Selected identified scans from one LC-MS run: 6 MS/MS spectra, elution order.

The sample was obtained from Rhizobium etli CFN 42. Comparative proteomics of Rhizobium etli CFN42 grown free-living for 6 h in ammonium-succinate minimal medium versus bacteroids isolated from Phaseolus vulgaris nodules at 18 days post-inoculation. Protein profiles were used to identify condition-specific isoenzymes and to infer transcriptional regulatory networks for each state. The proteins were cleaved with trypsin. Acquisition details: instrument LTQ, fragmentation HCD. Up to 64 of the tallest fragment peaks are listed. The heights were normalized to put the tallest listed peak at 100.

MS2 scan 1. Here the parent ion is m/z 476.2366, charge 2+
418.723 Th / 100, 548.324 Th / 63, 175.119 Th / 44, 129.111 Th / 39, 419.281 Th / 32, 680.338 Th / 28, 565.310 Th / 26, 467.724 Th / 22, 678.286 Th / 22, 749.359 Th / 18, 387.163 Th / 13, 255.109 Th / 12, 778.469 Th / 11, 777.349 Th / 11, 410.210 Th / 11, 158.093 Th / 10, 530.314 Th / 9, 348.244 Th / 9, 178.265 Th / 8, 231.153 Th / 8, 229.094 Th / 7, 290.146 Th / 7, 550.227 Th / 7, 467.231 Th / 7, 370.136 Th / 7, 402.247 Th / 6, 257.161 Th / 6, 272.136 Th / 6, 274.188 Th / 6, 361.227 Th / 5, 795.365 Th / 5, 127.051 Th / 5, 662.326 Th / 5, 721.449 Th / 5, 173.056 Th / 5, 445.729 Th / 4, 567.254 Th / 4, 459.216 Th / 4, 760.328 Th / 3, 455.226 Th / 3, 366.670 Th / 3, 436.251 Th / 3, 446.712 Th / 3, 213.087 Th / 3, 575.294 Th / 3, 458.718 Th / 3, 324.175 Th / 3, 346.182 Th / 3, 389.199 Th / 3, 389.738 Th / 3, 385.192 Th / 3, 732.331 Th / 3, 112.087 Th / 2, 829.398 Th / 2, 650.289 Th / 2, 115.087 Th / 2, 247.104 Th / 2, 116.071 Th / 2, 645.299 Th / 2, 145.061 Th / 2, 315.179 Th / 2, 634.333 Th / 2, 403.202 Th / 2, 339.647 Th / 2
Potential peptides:
1. DRDYQVR (confidence 99%)
Modifications: none
Formula: C39H62N14O14
Precursor mass error: +1.7 ppm
Protein's organism: Rhizobium etli
Assignments: 418.723 = y6^2, 175.119 = y1, 680.338 = y5, 565.310 = y4, 467.724 = p-17^2, 678.286 = b5, 749.359 = a6, 387.163 = b3, 255.109 = b2-17, 777.349 = b6, 410.210 = y6-17^2, 158.093 = y1-17, 550.227 = b4, 467.231 = p-18^2, 370.136 = b3-17, 402.247 = y3, 257.161 = y2-17, 272.136 = b2, 274.188 = y2, 662.326 = y5-18, 760.328 = b6-17, 112.087 = R-17 immonium, 650.289 = a5, 339.647 = b5^2

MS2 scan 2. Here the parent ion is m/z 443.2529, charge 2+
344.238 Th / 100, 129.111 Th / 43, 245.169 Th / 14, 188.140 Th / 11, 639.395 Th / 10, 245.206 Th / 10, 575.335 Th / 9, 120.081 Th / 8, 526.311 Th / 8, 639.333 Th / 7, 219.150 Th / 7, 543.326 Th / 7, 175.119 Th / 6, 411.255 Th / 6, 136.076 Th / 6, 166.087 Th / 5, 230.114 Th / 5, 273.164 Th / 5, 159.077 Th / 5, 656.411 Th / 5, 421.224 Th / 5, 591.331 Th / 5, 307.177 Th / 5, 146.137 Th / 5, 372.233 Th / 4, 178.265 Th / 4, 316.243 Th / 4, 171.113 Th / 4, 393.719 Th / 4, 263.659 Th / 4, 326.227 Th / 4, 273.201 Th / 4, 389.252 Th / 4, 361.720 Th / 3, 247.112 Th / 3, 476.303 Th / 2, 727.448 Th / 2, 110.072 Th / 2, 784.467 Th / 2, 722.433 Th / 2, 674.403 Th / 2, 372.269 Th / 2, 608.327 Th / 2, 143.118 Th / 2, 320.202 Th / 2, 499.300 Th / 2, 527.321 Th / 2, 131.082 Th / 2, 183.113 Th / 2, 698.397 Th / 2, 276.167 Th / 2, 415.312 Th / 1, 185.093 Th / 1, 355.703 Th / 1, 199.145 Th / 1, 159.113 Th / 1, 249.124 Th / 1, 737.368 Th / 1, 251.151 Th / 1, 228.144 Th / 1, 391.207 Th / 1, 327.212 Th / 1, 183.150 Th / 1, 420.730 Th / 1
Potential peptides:
1. VM[Oxidation]LHLTR (confidence 90%)
Modifications: oxidation on M2
Formula: C38H68N12O10S
Precursor mass error: +1.2 ppm
Protein's organism: Rhizobium etli
Assignments: 639.395 = y5, 526.311 = y4, 175.119 = y1, 411.255 = p-64^2, 393.719 = y6^2, 263.659 = y4^2, 389.252 = y3, 361.720 = y6-64^2, 247.112 = b2, 110.072 = H immonium, 722.433 = y6-64, 320.202 = y5^2, 183.113 = b2-64, 276.167 = y2
Likely interfering peptide: TGALTPVAR [z=2] - 159.077 = b2, 230.114 = b3, 543.326 = y5, 656.411 = y6, 727.448 = y7, 784.467 = y8

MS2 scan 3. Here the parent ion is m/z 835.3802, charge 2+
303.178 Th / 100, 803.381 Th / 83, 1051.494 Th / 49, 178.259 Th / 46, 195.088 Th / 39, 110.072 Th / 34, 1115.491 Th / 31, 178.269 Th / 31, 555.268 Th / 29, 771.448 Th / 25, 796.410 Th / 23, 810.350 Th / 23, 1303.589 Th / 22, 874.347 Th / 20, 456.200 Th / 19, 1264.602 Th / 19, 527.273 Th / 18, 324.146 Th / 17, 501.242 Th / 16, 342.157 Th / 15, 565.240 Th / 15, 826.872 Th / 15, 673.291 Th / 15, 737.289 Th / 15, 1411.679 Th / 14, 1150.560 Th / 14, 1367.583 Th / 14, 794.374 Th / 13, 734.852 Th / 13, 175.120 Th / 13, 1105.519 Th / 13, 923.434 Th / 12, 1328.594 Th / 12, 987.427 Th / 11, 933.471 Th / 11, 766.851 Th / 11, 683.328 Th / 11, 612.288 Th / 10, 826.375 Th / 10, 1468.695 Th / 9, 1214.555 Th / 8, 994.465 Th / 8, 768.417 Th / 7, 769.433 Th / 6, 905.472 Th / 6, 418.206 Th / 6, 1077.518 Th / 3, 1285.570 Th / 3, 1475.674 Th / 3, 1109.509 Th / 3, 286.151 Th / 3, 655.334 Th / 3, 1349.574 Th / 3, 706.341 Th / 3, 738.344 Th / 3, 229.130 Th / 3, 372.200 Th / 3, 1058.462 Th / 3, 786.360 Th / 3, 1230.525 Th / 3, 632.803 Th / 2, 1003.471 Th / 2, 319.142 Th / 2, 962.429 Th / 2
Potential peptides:
1. HGFNVGALHGDM[Oxidation]DQR (confidence 99%)
Modifications: oxidation on M12
Formula: C69H104N24O23S
Precursor mass error: +1.9 ppm
Protein's organism: Rhizobium etli
Assignments: 303.178 = y2, 803.381 = p-64^2, 1051.494 = y10-64, 195.088 = b2, 110.072 = H immonium, 1115.491 = y10, 555.268 = b5, 796.410 = b8, 810.350 = y7-64, 1303.589 = b13-64, 874.347 = y7, 456.200 = b4, 1264.602 = y12-64, 527.273 = a5, 324.146 = b3-18, 501.242 = y4-64, 342.157 = b3, 565.240 = y4, 826.872 = p-17^2, 673.291 = y6-64, 737.289 = y6, 1411.679 = y13-64, 1150.560 = y11-64, 1367.583 = b13, 734.852 = y14-64^2, 175.120 = y1, 1105.519 = b11, 923.434 = y8-64, 1328.594 = y12, 987.427 = y8, 933.471 = b9, 766.851 = y14^2, 683.328 = b7, 612.288 = b6, 826.375 = p-18^2, 1468.695 = y14-64, 1214.555 = y11, 994.465 = y9-64, 768.417 = a8, 905.472 = a9, 418.206 = y3, 1077.518 = a11, 1475.674 = y13, 286.151 = y2-17, 655.334 = a7, 1349.574 = b13-18, 706.341 = y13-64^2, 738.344 = y13^2, 1058.462 = y9, 319.142 = internal GFN

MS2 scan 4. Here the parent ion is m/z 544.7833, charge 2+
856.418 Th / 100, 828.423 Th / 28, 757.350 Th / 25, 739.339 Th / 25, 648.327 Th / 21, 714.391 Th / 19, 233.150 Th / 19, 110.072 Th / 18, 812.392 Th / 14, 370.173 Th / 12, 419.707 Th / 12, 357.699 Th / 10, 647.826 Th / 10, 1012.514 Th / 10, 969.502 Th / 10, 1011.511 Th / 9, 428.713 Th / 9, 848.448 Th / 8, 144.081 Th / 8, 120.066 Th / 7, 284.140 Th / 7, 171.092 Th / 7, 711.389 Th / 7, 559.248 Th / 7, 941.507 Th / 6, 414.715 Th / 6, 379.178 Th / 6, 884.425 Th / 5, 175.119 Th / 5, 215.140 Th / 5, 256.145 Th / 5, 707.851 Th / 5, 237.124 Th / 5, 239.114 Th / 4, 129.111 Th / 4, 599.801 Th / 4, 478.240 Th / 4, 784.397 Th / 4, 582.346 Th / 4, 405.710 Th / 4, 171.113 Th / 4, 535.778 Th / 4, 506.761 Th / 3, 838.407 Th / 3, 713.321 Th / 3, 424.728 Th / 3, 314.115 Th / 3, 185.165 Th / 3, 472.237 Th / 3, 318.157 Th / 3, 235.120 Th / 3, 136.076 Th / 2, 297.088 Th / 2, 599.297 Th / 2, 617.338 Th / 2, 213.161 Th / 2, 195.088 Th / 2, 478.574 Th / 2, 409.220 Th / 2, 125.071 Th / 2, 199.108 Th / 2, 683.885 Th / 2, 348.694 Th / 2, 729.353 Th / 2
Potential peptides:
1. TGRDEPTVIT (confidence 90%)
Modifications: none
Formula: C45H77N13O18
Precursor mass error: +1.0 ppm
Protein's organism: Rhizobium etli
Assignments: 856.418 = b8, 828.423 = a8, 757.350 = b7, 739.339 = b7-18, 233.150 = y2, 370.173 = b7-18^2, 419.707 = b8-18^2, 969.502 = b9, 428.713 = b8^2, 120.066 = y1, 559.248 = b5, 941.507 = a9, 379.178 = b7^2, 215.140 = y2-18, 171.113 = internal PT-28, 535.778 = p-18^2, 838.407 = b8-18, 185.165 = internal VI-28, 213.161 = internal VI, 199.108 = internal PT, 729.353 = a7

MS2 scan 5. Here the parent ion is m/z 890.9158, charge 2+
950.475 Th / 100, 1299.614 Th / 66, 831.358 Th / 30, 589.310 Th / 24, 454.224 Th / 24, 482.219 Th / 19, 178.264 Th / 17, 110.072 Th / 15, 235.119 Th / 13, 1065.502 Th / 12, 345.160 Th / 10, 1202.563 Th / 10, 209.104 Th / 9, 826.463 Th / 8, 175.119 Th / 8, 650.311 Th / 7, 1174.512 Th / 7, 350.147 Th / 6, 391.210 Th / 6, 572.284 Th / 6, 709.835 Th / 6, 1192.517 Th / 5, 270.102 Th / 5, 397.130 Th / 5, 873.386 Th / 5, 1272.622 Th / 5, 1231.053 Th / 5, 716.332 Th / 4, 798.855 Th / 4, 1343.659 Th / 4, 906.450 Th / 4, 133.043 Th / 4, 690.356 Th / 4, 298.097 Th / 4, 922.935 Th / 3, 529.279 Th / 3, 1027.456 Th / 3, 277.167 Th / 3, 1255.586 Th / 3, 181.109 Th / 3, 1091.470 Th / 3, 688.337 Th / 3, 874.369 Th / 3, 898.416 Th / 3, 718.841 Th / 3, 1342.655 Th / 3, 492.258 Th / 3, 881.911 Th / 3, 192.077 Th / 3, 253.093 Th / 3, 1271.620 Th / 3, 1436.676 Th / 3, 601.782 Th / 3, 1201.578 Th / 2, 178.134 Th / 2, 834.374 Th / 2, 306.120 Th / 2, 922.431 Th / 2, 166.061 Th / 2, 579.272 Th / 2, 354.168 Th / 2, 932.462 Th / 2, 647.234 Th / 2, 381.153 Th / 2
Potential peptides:
1. LAC[Carbamidomethyl]HPHDPYTPPGYR (confidence 99%)
Modifications: carbamidomethylation on C3
Formula: C80H113N23O22S
Precursor mass error: +1.1 ppm
Protein's organism: Rhizobium etli
Assignments: 950.475 = y8, 1299.614 = y11, 831.358 = b7, 589.310 = y5, 454.224 = a4, 482.219 = b4, 110.072 = H immonium, 235.119 = internal HP, 1065.502 = y9, 345.160 = b3, 1202.563 = y10, 175.119 = y1, 650.311 = y11^2, 1174.512 = b10-18, 350.147 = internal PHD, 572.284 = y5-17, 709.835 = y12-18^2, 1192.517 = b10, 270.102 = internal C[Carbamidomethyl]H-28, 716.332 = b6, 798.855 = y13^2, 133.043 = C(cam) immonium, 690.356 = y6, 298.097 = internal C[Carbamidomethyl]H, 1091.470 = b9, 688.337 = a6, 718.841 = y12^2, 492.258 = y4, 881.911 = p-18^2, 253.093 = internal HD, 1436.676 = y12, 601.782 = y10^2, 834.374 = y14^2, 579.272 = b5, 932.462 = y8-18

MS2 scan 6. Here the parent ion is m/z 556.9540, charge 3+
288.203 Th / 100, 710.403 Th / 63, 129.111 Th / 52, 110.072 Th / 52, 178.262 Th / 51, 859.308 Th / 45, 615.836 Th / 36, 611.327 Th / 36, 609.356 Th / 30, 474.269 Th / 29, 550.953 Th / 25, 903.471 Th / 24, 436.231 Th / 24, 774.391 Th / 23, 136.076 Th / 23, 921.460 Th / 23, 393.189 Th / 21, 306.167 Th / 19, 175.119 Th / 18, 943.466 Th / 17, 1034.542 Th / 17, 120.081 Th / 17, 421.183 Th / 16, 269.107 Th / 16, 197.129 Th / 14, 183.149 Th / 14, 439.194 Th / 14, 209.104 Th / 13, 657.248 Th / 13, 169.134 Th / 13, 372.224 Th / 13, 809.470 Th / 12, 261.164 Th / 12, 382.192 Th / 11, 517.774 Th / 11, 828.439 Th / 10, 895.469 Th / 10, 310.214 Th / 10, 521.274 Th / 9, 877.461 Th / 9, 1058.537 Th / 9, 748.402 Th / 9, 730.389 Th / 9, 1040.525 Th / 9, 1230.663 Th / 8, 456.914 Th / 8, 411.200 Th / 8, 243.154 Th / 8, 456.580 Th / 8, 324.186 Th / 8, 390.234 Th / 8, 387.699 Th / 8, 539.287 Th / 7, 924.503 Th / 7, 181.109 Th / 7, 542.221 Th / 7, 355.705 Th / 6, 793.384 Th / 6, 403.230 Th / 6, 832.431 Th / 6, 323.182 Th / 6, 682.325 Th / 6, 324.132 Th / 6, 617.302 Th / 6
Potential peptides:
1. ETAHPVLFYHADLR (confidence 99%)
Modifications: none
Formula: C77H113N21O21
Precursor mass error: -1.1 ppm
Protein's organism: Rhizobium etli
Assignments: 288.203 = y2, 110.072 = H immonium, 615.836 = y10^2, 611.327 = y5, 474.269 = y4, 550.953 = p-18^3, 774.391 = y6, 136.076 = Y immonium, 921.460 = y7, 306.167 = y5^2, 175.119 = y1, 1034.542 = y8, 120.081 = F immonium, 421.183 = b4-18, 197.129 = internal PV, 439.194 = b4, 209.104 = internal AH, 169.134 = internal PV-28, 517.774 = y8^2, 895.469 = b8, 310.214 = internal PVL, 877.461 = b8-18, 1058.537 = b9, 748.402 = b7, 730.389 = b7-18, 1040.525 = b9-18, 1230.663 = y10, 456.914 = y11^3 13C, 411.200 = a4, 456.580 = y11^3, 387.699 = y6^2, 181.109 = internal AH-28, 403.230 = y3, 682.325 = b12-18^2, 324.132 = internal HAD, 617.302 = b6-18